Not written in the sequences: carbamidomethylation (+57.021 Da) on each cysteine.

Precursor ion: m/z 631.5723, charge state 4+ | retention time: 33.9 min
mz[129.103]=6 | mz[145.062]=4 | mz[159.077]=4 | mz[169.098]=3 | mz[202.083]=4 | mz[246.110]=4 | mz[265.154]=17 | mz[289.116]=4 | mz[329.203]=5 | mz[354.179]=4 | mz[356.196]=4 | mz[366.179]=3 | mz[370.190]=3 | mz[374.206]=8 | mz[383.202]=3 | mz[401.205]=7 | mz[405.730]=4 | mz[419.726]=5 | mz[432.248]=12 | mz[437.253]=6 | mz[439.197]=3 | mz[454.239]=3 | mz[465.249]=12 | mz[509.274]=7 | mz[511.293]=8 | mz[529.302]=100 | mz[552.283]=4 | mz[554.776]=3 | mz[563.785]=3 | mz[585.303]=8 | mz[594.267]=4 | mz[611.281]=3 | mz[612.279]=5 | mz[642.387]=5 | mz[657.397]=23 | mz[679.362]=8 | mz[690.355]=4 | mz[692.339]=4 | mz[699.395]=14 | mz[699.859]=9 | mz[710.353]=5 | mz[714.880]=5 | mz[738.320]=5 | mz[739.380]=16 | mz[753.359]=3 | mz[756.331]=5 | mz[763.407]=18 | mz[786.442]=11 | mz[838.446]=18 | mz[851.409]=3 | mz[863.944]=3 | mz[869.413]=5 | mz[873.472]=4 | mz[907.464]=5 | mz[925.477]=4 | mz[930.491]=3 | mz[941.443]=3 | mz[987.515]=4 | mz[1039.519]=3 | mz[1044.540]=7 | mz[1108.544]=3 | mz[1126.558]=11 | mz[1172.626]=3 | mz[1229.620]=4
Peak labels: 129.103 is y_1-H2O | 145.062 is int. GS | 159.077 is int. TG | 169.098 is int. PA | 202.083 is int. SGG | 246.110 is int. TGS | 265.154 is y_5^2+ | 289.116 is int. SGGS | 354.179 is int. PAGGA | 356.196 is b_4-H2O | 366.179 is int. PGGPG | 370.190 is b_9^2+ | 374.206 is b_4 | 419.726 is b_10^2+ | 432.248 is y_4 | 454.239 is b_11-H2O^2+ | 465.249 is int. PGGPGV | 511.293 is y_5-H2O | 529.302 is y_5 | 554.776 is b_14-H2O^2+ | 563.785 is b_14^2+ | 585.303 is b_7 | 642.387 is y_6 | 690.355 is y_17-H2O^2+ | 739.380 is b_9 | 786.442 is y_8 | 838.446 is b_10 | 869.413 is b_23^2+ | 873.472 is y_9 | 907.464 is b_11-H2O | 925.477 is b_11 | 930.491 is y_10 | 941.443 is b_25^2+ | 987.515 is y_11 | 1039.519 is b_13 | 1044.540 is y_12 | 1108.544 is b_14-H2O | 1126.558 is b_14 | 1229.620 is y_15
Peptide call: KTGSPGGPGVSGGSPAGGAGGGSSGLPPSTK (99%)
Molecular formula: C104H171N33O40
Monoisotopic mass: 2522.2361 Da
Mass error: +9.5 ppm
Explained intensity: 68%
Cleavages seen: 16 of 30

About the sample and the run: This sample is of Homo sapiens origin. Proteolysis was carried out with trypsin. The spectra were recorded with HCD fragmentation.